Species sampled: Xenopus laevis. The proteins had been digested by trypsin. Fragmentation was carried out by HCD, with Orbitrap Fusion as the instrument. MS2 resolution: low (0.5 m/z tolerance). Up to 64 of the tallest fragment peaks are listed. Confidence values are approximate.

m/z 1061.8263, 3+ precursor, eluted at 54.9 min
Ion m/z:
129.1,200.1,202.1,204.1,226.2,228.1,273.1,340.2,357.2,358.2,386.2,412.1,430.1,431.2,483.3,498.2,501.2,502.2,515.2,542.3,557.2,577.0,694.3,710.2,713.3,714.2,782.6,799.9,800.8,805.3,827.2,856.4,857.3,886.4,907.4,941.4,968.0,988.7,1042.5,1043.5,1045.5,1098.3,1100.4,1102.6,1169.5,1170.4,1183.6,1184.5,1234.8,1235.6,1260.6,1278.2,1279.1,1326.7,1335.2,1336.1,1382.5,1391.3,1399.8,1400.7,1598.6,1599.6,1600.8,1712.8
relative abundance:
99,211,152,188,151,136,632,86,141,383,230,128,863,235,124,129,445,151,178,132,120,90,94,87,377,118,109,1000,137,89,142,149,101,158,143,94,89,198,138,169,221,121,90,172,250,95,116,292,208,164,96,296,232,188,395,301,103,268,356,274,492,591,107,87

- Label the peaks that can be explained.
  204.1 → y2+
430.1 → y4+
501.2 → y5+
713.3 → y7+
357.2 → y7++
827.2 → y8+
1042.5 → y10+
1598.6 → y15+
799.9 → y15++
856.4 → y16++
907.4 → y17++
988.7 → y18++
1102.6 → y20++
1184.5 → y21++
1234.8 → y22++
1278.2 → y23++
1335.2 → y24++
1399.8 → y25++
273.1 → b3+
386.2 → b4+
515.2 → b5+
129.1 → y1-H2O+
412.1 → y4-H2O+
483.3 → y5-H2O+
498.2 → b5-NH3+
358.2 → a4+
431.2 → y4+ M+1
502.2 → y5+ M+1
714.2 → y7+ M+1
1599.6 → y15+ M+1

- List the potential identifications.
  - ASNLENSTYDLYTIPKDTDSQNPDAPEGK	secure